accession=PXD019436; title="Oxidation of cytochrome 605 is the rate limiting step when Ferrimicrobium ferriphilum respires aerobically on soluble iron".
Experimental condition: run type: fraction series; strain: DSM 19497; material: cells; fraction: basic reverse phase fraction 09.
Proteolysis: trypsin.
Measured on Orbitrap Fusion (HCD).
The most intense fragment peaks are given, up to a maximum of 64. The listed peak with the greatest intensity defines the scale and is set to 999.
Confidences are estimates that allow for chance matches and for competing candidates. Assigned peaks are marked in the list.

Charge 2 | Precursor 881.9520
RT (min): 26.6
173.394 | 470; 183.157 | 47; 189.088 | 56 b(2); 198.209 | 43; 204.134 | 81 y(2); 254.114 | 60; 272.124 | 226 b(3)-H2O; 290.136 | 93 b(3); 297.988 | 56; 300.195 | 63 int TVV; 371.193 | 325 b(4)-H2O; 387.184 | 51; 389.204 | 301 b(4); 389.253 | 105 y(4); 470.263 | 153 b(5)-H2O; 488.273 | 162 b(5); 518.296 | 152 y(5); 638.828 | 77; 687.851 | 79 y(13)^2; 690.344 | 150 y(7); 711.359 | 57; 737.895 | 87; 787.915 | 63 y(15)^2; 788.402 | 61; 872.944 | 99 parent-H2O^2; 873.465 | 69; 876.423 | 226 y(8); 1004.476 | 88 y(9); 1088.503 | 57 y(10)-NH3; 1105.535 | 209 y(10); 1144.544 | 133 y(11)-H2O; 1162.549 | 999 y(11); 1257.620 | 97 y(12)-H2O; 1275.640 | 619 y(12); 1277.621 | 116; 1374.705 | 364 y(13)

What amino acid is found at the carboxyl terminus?
K, that is, lysine.

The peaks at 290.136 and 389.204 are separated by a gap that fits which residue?
Subtraction gives 99.068, which matches the residue mass of valine (V) (99.068).

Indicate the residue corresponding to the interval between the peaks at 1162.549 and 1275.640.
Peak-to-peak difference 113.091; matches leucine or isoleucine (L/I), residue mass 113.084.

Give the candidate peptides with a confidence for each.
STTVVLGTQWGDEGKGK
Assignment confidence: 0.99
Runners-up: none in contention